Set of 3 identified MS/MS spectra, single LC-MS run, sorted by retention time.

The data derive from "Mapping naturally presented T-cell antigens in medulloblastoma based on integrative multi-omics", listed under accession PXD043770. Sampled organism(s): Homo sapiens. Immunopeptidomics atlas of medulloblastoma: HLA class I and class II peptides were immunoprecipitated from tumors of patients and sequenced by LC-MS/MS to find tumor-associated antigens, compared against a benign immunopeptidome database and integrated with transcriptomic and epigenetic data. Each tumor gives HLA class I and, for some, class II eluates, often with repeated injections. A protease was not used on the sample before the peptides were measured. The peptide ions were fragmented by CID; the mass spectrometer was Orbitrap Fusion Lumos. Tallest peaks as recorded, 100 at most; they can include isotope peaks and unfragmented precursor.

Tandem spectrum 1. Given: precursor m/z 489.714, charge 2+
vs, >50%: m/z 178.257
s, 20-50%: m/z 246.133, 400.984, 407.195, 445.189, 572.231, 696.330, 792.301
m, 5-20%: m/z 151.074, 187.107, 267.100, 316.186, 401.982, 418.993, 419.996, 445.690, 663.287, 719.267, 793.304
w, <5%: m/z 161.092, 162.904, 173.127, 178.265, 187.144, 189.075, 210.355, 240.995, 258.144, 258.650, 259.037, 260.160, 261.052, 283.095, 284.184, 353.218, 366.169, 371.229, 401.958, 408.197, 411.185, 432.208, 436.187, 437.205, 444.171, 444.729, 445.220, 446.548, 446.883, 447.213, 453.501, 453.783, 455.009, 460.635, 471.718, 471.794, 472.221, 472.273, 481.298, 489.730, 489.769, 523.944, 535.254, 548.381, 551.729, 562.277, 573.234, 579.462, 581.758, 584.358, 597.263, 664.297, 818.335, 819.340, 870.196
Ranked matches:
* GEQEGAM[+15.9949]VAA - 90%
Modifications: oxidation on M7
Monoisotopic mass: 977.4124 Da
Explained intensity: 16%
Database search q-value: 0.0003
Observed mass: 977.413 Da
Ion assignments: {"407.20": "y4", "572.23": "b6", "719.27": "b7", "818.34": "b8", "444.17": "b4", "819.34": "b8 iso1", "573.23": "b6 iso1", "408.20": "y4 iso1", "535.25": "y6", "260.16": "y3", "161.09": "y2"}

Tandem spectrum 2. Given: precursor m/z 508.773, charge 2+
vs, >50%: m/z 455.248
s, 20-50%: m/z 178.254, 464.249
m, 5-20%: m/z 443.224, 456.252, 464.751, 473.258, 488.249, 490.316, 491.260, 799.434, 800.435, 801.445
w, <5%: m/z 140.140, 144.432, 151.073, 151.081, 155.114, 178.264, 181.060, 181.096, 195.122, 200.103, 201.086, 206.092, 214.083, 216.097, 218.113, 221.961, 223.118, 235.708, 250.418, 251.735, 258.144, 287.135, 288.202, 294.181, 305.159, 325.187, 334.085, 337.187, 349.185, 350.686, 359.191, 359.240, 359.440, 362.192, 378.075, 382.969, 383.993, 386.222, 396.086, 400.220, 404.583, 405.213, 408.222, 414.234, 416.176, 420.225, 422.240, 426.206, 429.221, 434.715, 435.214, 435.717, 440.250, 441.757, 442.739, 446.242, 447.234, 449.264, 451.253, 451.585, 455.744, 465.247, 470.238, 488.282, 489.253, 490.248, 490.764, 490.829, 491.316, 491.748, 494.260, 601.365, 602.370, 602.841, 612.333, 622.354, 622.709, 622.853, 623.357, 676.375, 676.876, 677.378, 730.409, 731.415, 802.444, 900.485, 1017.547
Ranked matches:
* SQAEIEARL - 90%
Modifications: none
Monoisotopic mass: 1015.5298 Da
Explained intensity: 10%
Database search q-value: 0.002
Observed mass: 1015.531 Da
Ion assignments: {"801.45": "y7", "443.22": "b8²⁺", "802.44": "y7 iso1", "730.41": "y6", "488.28": "y4", "601.37": "y5", "216.10": "b2", "359.24": "y3", "416.18": "b4", "602.37": "y5 iso1", "434.72": "b8-NH3²⁺", "288.20": "y2", "731.42": "y6 iso1", "287.14": "b3"}
Further peaks fit a co-eluting peptide: KEFTPPVQA/2 at m/z 508.77, with y2 218.11, b2 258.14, b3 405.21, y4 414.23, y6 612.33, b7 799.43

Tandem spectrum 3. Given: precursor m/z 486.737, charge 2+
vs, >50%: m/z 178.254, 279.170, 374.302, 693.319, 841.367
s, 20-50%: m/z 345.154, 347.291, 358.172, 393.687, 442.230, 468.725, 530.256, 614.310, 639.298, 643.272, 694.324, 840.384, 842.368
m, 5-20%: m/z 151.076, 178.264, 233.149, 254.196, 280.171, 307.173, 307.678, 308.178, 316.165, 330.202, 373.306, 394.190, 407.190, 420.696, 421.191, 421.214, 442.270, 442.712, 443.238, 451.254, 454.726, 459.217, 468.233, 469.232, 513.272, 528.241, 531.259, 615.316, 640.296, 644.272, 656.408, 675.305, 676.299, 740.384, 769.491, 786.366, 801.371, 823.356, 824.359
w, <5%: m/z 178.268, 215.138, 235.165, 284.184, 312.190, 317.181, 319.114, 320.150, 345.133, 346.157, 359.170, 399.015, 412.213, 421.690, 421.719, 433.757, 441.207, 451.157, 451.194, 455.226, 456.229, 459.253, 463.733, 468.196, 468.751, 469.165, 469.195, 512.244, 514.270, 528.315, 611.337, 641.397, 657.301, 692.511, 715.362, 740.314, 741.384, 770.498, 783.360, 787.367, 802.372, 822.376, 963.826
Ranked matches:
* APFPDDPTL - 99%
Modifications: none
Monoisotopic mass: 971.4600 Da
Explained intensity: 24%
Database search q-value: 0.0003
Observed mass: 971.459 Da
Ion assignments: {"841.37": "b8", "639.30": "y6-H2O", "842.37": "b8 iso1", "643.27": "b6", "786.37": "y7-H2O", "330.20": "y3", "316.17": "b3", "233.15": "y2", "823.36": "b8-H2O", "528.24": "b5", "824.36": "b8-H2O iso1", "640.30": "y6-H2O iso1", "644.27": "b6 iso1", "787.37": "y7-H2O iso1", "312.19": "y3-H2O", "657.30": "y6", "215.14": "y2-H2O", "740.31": "b7"}
Further peaks fit a co-eluting peptide: GQATTAYFL/2 at m/z 486.25, with y2 279.17, b4 358.17, y3 442.23, b5 459.22, b6 530.26, b7 693.32, y6 715.36, b8 840.38